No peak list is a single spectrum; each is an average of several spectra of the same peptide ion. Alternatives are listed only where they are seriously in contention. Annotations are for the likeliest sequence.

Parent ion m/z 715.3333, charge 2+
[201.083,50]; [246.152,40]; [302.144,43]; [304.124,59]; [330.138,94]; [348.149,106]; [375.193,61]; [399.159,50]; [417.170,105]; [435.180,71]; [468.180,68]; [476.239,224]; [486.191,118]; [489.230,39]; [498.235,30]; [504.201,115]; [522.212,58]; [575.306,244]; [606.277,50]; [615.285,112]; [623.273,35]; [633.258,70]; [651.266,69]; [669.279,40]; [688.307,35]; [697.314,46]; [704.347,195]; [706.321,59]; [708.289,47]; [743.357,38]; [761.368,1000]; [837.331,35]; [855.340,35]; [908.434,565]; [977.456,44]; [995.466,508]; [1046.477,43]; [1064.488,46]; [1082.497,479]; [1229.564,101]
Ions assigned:
y2	246.152
y3	375.193
y4	476.239
y5	575.306
y6	704.347
y7	761.368
y8	908.434
y9	995.466
y9²⁺	498.235
y10	1082.497
y11	1229.564
y11²⁺	615.285
b2	201.083
b3	348.149
b4	435.180
b5	522.212
b6	669.279
b8	855.340
y7-H2O	743.357
y9-H2O	977.456
y9-H2O²⁺	489.230
y10-H2O	1064.488
y11-H2O²⁺	606.277
b3-H2O	330.138
b4-H2O	417.170
b5-H2O	504.201
b6-H2O	651.266
b7-H2O	708.289
b8-H2O	837.331
precursor-H2O²⁺	706.321
Match: EAFSSFGEVTEAR
Confidence in the match: 99%
Modifications: none | Residues the ladder does not order: E1-A2, A12-R13

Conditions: Organism(s): Zea mays. Fragmentation: CID.